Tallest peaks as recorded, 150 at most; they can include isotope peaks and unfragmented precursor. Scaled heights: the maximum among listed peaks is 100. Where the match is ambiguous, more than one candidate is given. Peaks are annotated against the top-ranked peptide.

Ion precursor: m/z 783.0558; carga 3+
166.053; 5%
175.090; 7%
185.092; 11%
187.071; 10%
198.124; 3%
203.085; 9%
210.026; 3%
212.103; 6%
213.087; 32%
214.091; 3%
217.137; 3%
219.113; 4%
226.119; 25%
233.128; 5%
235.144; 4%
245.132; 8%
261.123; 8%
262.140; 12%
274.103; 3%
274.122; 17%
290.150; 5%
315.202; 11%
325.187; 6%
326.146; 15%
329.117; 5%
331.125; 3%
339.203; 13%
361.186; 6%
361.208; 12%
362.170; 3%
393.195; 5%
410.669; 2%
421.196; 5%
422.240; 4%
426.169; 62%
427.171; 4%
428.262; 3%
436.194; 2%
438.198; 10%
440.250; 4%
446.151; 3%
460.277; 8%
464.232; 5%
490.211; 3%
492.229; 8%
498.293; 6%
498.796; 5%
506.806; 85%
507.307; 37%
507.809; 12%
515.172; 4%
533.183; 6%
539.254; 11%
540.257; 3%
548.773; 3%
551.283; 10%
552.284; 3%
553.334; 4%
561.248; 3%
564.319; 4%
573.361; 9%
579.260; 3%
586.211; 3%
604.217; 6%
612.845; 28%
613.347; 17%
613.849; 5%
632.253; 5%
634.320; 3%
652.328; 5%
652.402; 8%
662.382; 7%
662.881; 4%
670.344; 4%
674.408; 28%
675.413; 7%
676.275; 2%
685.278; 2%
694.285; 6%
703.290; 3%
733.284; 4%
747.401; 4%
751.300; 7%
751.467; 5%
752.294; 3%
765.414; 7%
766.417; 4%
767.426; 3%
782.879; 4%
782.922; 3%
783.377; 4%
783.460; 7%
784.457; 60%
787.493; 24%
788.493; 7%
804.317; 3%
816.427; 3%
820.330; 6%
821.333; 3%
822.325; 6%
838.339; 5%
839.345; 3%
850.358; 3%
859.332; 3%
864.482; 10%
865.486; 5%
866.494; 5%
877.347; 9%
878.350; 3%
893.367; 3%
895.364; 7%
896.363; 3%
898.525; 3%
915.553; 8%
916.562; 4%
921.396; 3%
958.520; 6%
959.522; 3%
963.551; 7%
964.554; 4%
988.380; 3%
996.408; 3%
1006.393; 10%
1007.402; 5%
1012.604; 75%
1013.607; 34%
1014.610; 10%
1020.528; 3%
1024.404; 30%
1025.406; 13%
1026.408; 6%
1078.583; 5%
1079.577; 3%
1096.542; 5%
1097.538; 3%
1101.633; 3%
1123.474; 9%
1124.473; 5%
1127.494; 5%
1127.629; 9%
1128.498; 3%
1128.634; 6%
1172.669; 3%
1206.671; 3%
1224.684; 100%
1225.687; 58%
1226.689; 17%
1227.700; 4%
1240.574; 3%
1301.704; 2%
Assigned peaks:
175.090 a2
185.092 PD-CO internal
187.071 GE internal
198.124 PQ-CO internal
203.085 b2
213.087 PD internal
214.091 PD internal iso1
219.113 AF internal
226.119 PQ internal
262.140 y2
274.103 ASD internal
274.122 b3
290.150 AAF internal
331.125 ASDG internal
339.203 PQI internal
361.186 AAFA internal
361.208 y3
438.198 PDPQ internal
440.250 PQIT internal
460.277 y4
464.232 a5
492.229 b5
498.293 y9-NH3 2+
498.796 y9-NH3 2+ iso1
506.806 y9 2+
507.307 y9 2+ iso1
507.809 y9 2+ iso2
551.283 PDPQI internal
552.284 PDPQI internal iso1
553.334 PQITL internal
561.248 b6-H2O
564.319 y10 2+
573.361 y5
579.260 b6
612.845 y11 2+
613.347 y11 2+ iso1
613.849 y11 2+ iso2
652.328 PDPQIT internal
652.402 PQITLV internal
662.382 y12 2+
662.881 y12 2+ iso1
674.408 y6
675.413 y6 iso1
676.275 b7-H2O
694.285 b7
787.493 y7
788.493 y7 iso1
820.330 b9-H2O
821.333 b9-H2O iso1
838.339 b9
839.345 b9 iso1
877.347 b10-H2O
878.350 b10-H2O iso1
895.364 b10
896.363 b10 iso1
898.525 y8-NH3
915.553 y8
916.562 y8 iso1
996.408 a11
1006.393 b11-H2O
1007.402 b11-H2O iso1
1012.604 y9
1013.607 y9 iso1
1014.610 y9 iso2
1024.404 b11
1025.406 b11 iso1
1026.408 b11 iso2
1123.474 b12
1124.473 b12 iso1
1127.629 y10
1128.634 y10 iso1
1206.671 y11-H2O
1224.684 y11
1225.687 y11 iso1
1226.689 y11 iso2
1227.700 y11 iso3
Sequence: MAAFASDGSGEVPDPQITLVVDK
ID confidence: very strong, 99%
Molecular formula: C102H163N25O36S
Monoisotopic mass: 2346.1413 Da
Bond coverage: 18 of 22
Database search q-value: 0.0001
Protein: Heat shock protein (htpG, P74702)
Position in protein: 48-70
Protein's organism: Synechocystis sp.
Neutral mass: 2346.146 Da

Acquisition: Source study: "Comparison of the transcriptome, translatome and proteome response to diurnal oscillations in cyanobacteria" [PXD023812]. organism=Synechocystis sp. PCC 6803 substr. GT-I. The study asks why oscillating transcription under day-night cycles does not translate into oscillating protein levels in cyanobacteria. Synechocystis sp. PCC 6803 was grown in a turbidostat photobioreactor under an artificial sinusoidal day-night light regime and sampled at five diurnal time points in duplicate. The runs are the shotgun proteomics layer of a transcriptome, translatome and proteome comparison. Experimental condition: strain: PCC 6803 substrain GT-I; material: cells; medium: BG-11; setting: turbidostat photobioreactor, artificial day-night light regime, 7% CO2. The digestion used trypsin. Instrument: Q Exactive HF; fragmentation: HCD.